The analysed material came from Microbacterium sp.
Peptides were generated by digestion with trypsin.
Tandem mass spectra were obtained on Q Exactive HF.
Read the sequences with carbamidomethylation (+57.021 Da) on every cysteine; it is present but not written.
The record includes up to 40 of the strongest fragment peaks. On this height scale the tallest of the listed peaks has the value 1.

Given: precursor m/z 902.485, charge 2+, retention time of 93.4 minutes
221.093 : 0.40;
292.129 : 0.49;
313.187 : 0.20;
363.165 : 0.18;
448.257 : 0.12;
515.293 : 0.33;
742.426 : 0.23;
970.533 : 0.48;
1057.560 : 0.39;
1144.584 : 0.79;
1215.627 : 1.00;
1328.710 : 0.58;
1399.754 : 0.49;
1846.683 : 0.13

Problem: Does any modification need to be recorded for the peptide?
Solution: Negative.

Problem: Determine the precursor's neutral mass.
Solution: It comes to 1802.955 Da, via (m/z − 1.00728) × 2.

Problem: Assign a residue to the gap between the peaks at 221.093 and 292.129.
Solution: Gap of 71.036 observed, consistent with residue mass 71.037 for alanine (A).

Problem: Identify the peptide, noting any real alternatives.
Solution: YGAIALASSLDQVGPVSR 99%

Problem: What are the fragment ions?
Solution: y5 at 515.293, y7 at 742.426, y9 at 970.533, y10 at 1057.560, y11 at 1144.584, y12 at 1215.627, y13 at 1328.710, y14 at 1399.754, b2 at 221.093, b3 at 292.129, internal GAIA at 313.187

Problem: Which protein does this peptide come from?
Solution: Glutamyl-tRNA(Gln) amidotransferase subunit A (gatA, A0AAD3X4W2, Microbacterium maritypicum), residues 201 to 218.

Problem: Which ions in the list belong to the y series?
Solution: y5, y7, y9, y10, y11, y12, y13 and y14.